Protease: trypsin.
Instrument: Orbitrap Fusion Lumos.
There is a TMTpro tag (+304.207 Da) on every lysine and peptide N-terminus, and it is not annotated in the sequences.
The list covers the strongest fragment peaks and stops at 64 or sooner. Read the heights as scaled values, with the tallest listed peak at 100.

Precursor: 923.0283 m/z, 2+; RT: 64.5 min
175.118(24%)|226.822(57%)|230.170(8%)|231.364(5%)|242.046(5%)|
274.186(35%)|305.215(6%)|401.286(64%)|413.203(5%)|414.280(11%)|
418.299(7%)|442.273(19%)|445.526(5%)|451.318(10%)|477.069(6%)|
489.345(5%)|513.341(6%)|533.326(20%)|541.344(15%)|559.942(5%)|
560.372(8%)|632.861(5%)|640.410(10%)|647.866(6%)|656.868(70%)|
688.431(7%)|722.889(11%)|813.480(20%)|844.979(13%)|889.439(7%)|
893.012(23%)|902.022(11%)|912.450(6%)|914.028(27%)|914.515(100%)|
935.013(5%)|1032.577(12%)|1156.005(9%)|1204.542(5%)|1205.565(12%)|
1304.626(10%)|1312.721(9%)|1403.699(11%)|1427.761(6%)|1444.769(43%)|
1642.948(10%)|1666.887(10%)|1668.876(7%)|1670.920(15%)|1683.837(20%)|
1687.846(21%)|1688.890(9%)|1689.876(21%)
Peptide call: IDASQGRPSIDLLR
Reliability: high
Not ruled out: none
Modifications: only the fixed ones
Calculated mass: 1844.0441 Da
Explained intensity: 52%
Bond coverage: 5 of 13
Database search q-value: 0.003
Stretches of unproven order: A3-R7, P8-D11
Assignments:
175.118 y1
305.215 whole tag
401.286 y3
413.203 internal-PSID
418.299 b1
533.326 b2
647.866 y12-H2O 2+
656.868 y12 2+
722.889 b11 2+
813.480 y7
914.028 precursor-H2O 2+
914.515 precursor-NH3 2+
1032.577 b7
1312.721 y12
1427.761 y13
1444.769 b11
1642.948 a13
1670.920 b13